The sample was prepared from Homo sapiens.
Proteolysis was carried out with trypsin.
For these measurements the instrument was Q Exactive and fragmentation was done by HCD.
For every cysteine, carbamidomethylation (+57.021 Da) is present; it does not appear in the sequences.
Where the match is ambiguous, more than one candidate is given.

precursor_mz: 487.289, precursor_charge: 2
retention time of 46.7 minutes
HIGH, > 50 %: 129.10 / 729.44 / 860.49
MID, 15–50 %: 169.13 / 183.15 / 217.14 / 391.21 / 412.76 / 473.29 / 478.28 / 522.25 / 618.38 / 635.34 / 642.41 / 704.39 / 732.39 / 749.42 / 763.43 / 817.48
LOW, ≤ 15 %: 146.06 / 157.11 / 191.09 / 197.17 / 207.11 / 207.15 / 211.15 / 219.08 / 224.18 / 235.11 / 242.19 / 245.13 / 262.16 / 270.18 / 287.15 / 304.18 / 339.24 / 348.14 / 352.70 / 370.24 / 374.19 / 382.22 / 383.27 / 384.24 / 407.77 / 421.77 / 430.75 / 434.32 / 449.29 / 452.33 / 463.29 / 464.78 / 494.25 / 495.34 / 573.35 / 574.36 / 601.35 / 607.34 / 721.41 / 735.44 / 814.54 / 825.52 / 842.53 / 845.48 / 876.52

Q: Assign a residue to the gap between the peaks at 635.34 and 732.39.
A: Taking the difference yields 97.05, in agreement with proline (P), residue mass 97.05.

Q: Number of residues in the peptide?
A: The peptide is 9 residues long.

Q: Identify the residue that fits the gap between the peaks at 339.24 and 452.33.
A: The gap is 113.09, which matches leucine or isoleucine (L/I), residue mass 113.08.

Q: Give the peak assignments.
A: 391.21: y4, 522.25: y5 +M, 635.34: y6 +L, 732.39: y7 +P, 845.48: y8 +L, 242.19: b2 +KL, 339.24: b3 +P, 452.33: b4 +L, 224.18: b2-H2O, 434.32: b4-H2O, 478.28: p-H2O++

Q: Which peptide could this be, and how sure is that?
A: KLPLMALST
ID confidence: probable, 85%

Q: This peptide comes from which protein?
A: Bargin (BARGIN, Q6ZT62), residues 79 to 87; number of other genes with the same peptide: 1.

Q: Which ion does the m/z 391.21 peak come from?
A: Ion y4 is the peak at m/z 391.21: the last 4 residues (ALST), charge 1+.

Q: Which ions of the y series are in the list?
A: y4, y5, y6, y7 and y8.